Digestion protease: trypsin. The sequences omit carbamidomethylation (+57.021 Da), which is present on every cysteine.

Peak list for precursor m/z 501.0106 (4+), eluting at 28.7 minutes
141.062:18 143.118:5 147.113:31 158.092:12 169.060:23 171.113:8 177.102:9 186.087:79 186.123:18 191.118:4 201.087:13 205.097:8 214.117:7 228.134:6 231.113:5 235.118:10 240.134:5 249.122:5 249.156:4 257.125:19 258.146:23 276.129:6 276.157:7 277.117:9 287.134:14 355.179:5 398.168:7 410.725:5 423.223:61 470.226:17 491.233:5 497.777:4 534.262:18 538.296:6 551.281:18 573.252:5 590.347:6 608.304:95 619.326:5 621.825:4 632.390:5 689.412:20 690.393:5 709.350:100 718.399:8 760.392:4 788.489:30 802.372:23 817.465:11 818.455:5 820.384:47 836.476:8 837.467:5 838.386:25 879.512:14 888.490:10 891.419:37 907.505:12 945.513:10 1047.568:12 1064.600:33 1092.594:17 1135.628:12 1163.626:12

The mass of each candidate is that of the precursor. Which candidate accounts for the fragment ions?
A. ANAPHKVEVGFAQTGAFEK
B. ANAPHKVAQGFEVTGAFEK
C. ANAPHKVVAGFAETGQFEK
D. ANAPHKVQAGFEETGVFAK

Best fit: C

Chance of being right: 99%
Matched peaks:
| m/z | ion |
|---|---|
| 143.118 | int. VA-CO |
| 147.113 | y1 |
| 158.092 | a2 |
| 169.060 | b2-NH3 |
| 171.113 | int. VA |
| 177.102 | int. GF-CO |
| 186.087 | b2 |
| 201.087 | int. AE |
| 205.097 | int. GF |
| 228.134 | int. VAG |
| 235.118 | int. PH |
| 240.134 | b7^3+ |
| 249.122 | int. FE-CO |
| 257.125 | b3 |
| 258.146 | y2-H2O |
| 276.157 | y2 |
| 277.117 | int. FE |
| 287.134 | int. TGQ |
| 355.179 | y6^2+ |
| 423.223 | y3 |
| 491.233 | b5 |
| 534.262 | y4-NH3 |
| 538.296 | b11-NH3^2+ |
| 551.281 | y4 |
| 608.304 | y5 |
| 619.326 | b6 |
| 632.390 | int. PHKVVA |
| 709.350 | y6 |
| 718.399 | b7 |
| 817.465 | b8 |
| 820.384 | y7-H2O |
| 838.386 | y7 |
| 888.490 | b9 |
| 891.419 | y8-H2O |
| 945.513 | b10 |
| 1064.600 | a11 |
| 1092.594 | b11 |
| 1135.628 | a12 |
| 1163.626 | b12 |